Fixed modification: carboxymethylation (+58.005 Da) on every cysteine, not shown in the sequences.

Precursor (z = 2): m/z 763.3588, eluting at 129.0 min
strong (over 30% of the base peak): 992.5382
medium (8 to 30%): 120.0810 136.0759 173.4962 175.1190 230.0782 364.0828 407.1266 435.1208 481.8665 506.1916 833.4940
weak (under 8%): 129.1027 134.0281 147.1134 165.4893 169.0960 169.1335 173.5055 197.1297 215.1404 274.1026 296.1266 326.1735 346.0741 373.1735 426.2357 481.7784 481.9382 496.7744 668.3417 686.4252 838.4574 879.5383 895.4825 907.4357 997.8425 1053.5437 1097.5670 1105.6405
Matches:
1. CSDAVPGGLFGFAAR, confident, 99%
Source protein: Gem-associated protein 5 (GEMIN5, Q8TEQ6)
Location: 19-33
Residues whose order the peaks leave open: C1-D3, G8-L9, F10-A14
Matched peaks:
F immonium: 120.0810
a1: 134.0281
internal VP-CO: 169.1335
y1: 175.1190
internal VP: 197.1297
internal SDA: 274.1026
b3-H2O: 346.0741
b3: 364.0828
internal SDAV: 373.1735
a4: 407.1266
b4: 435.1208
y10^2+: 496.7744
y6: 668.3417
y8: 838.4574
y9: 895.4825
y10: 992.5382

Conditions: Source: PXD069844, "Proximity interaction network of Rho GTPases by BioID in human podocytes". Taxonomy: Homo sapiens. Sample conditions: material: immortalized podocytes, streptavidin pulldown; treatment: BioID bait Cdc42; genotype: wild type. Proteolysis was carried out with trypsin. Measurements were performed with Orbitrap Fusion as the instrument.